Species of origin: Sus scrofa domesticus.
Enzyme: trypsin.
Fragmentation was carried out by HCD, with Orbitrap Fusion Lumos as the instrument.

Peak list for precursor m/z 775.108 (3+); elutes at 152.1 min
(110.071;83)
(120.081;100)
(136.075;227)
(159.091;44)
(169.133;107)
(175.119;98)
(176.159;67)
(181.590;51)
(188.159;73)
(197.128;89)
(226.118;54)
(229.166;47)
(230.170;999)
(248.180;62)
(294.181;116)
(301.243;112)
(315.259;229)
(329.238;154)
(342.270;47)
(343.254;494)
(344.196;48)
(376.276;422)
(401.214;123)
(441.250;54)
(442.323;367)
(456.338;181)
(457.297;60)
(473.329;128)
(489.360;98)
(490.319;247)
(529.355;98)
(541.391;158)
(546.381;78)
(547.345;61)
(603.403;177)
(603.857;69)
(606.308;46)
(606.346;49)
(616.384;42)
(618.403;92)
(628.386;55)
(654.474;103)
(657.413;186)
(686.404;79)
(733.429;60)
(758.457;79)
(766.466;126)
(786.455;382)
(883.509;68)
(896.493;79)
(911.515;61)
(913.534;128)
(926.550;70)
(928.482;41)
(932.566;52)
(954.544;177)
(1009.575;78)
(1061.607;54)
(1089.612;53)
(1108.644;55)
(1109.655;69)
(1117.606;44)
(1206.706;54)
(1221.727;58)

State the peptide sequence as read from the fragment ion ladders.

Precursor (3+) at m/z 775.108: neutral mass 2322.302 Da.

y ladder as read from the C-terminus, with water plus a proton (19.018) as the base:
y1 376.276: +357.258 = K(+229.16)
y2 490.319: +114.043 = N
y3 603.403: +113.084 = L/I
y4 766.466: +163.063 = Y
y5 913.534: +147.068 = F
y7 1109.655: +196.121 = a mass that would fit P + V
y8 1206.706: +97.051 = P
Spacing between the final y ion and MH+: 1116.60 = an unassigned stretch

Series: b; read from: N-terminus; start: a proton (1.007):
b1 343.254: +342.247 = L/I with the terminal +229.16
b2 442.323: +99.069 = V
b3 529.355: +87.032 = S
b4 657.413: +128.058 = Q
b5 786.455: +129.042 = E
b6 883.509: +97.054 = P
b7 954.544: +71.035 = A
b8 1117.606: +163.062 = Y

Putting the steps together: (tmt)-LVSQEPAYP(196.121 Da)FYLNK(tmt). This is not a full sequence. Each L may be isoleucine.

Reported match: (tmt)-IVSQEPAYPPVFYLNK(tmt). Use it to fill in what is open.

PV weighs 196.121, for the gap of 196.121.
Whole peptide: calculated 2322.303 Da, measured 2322.302.

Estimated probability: 0.99
Peak labels: imm F at 120.081, imm Y at 136.075, internal PV-CO at 169.133, internal PV at 197.128, cleaved tag at 230.170, internal PPV at 294.181, a1 at 315.259, b1 at 343.254, internal PVF at 344.196, y1 at 376.276, internal PPVF at 441.250, b2 at 442.323, y2 at 490.319, b3 at 529.355, y3 at 603.403, y8++ at 603.857, b4 at 657.413, a5 at 758.457, y4 at 766.466, b5 at 786.455, b6 at 883.509, y5 at 913.534, a7 at 926.550, b7 at 954.544, a8 at 1089.612, y7 at 1109.655, b8 at 1117.606, y8 at 1206.706